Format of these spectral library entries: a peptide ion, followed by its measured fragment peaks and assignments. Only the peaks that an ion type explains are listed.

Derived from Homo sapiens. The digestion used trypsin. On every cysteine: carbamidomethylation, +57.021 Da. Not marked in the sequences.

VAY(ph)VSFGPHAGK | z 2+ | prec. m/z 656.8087
(315.071,219) internal AY(ph); (400.706,102) y8++; (414.143,1000) b3; (485.213,160) a4; (509.281,99) y5;
(513.208,160) b4; (566.309,136) y6; (571.757,150) y10++; (572.256,169) y10++ isotope; (582.234,95) b5-H2O;
(600.243,248) b5; (607.279,757) y11++; (607.812,110) prec-H3PO4++; (647.797,103) prec-H2O++; (713.368,203) y7;
(800.406,901) y8; (899.478,403) y9; (1109.471,94) b10; (1142.493,129) y10; (1213.548,127) y11
How sure: confident, 99%

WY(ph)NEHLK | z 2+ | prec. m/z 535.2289
(260.192,78) y2; (381.149,51) internal NEH; (397.115,54) b5-NH3++; (486.234,74) prec-H3PO4++; (526.214,46) prec-H2O++;
(526.297,68) y4; (526.717,1000) prec-NH3++; (640.338,253) y5; (782.261,58) a5; (810.269,180) b5;
(865.353,63) y6-H2O; (883.369,631) y6; (906.333,86) b6-NH3; (923.350,65) b6
How sure: confident, 98%